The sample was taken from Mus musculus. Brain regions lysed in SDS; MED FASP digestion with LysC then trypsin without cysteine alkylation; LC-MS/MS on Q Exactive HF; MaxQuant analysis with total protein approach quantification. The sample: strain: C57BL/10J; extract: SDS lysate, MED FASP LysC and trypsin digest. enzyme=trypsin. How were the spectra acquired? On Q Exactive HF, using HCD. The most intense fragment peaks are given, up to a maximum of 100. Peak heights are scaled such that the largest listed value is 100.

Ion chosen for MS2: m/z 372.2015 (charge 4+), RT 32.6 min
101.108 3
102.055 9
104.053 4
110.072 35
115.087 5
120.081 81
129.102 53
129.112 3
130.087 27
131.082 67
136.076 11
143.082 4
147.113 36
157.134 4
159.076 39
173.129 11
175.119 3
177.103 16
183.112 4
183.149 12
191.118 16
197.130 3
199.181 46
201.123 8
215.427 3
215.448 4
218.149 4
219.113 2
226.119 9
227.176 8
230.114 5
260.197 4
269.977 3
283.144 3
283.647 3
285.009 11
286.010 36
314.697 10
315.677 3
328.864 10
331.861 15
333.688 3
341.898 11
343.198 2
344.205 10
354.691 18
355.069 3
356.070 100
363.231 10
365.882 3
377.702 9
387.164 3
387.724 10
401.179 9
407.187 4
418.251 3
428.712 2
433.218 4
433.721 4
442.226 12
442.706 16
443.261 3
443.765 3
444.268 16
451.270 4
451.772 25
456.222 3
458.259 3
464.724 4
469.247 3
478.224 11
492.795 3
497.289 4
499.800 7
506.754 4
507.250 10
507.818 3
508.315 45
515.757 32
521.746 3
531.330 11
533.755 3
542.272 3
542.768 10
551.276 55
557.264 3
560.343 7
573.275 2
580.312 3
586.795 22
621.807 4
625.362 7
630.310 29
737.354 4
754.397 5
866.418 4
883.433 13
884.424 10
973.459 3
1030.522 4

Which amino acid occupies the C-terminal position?
Lysine, written K.

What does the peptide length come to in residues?
It contains 13 residues.

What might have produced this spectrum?
#1 IISAAFEERHNAK [0.99]

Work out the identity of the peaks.
101.108 = imm. K, 102.055 = imm. E, 110.072 = imm. H, 120.081 = imm. F, 129.102 = y1-H2O, 129.112 = imm. R, 130.087 = y1-NH3, 147.113 = y1, 199.181 = a2, 201.123 = y2-NH3, 218.149 = y2, 227.176 = b2, 230.114 = SAA internal, 343.198 = ISAA internal, 377.702 = y6++, 433.218 = y7-H2O++, 433.721 = y7-H2O++ isotope, 442.226 = y7++, 469.247 = y4, 506.754 = y8-H2O++, 507.250 = y8-NH3++, 515.757 = y8++, 542.272 = y9-H2O++, 542.768 = y9-NH3++, 551.276 = y9++, 586.795 = y10++, 630.310 = y11++, 754.397 = y6, 866.418 = y7-NH3, 883.433 = y7

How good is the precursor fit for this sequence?
Compared with the calculated m/z (372.2007), the error amounts to +2.2 ppm.

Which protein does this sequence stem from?
Vacuolar protein sorting-associated protein 33A (Vps33a, Q9D2N9), residues 319 to 331.

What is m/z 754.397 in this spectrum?
Ion y6 is the peak at m/z 754.397: the last 6 residues (ERHNAK), charge 1+.